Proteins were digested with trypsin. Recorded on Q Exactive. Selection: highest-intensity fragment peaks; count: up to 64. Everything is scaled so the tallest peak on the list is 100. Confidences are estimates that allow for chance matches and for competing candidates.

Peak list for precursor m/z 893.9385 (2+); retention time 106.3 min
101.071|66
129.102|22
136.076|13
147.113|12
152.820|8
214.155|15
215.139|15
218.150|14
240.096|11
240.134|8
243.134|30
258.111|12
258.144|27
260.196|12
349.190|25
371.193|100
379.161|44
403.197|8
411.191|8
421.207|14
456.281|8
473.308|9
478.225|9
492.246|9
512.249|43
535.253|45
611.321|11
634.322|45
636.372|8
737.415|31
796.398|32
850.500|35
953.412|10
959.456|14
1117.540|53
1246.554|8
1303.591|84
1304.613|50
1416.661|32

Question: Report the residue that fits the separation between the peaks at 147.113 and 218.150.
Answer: The spacing comes out at 71.037. That corresponds to alanine (A), residue mass 71.037.

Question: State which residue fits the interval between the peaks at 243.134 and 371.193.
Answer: The separation is 128.059, consistent with glutamine (Q) at residue mass 128.059.

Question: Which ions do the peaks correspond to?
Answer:
mz,ion
101.071,immonium Q
129.102,y1-H2O+
136.076,immonium Y
147.113,y1+
215.139,a2+
218.150,y2+
243.134,b2+
349.190,y3+
371.193,b3+
379.161,internal GTYG
512.249,y4+
611.321,y5+
796.398,y7+
959.456,y8+
1117.540,y10+
1246.554,y11+
1303.591,y12+
1416.661,y13+

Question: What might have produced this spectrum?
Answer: LEQIGEGTYGQVYMAK
Estimated confidence: very strong

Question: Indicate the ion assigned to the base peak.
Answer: The peak at m/z 371.193 comes from b3+, that is, the first 3 residues (LEQ), charge 1+.

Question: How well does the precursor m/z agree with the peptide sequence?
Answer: A theoretical m/z of 893.9376 puts the error at +1.0 ppm.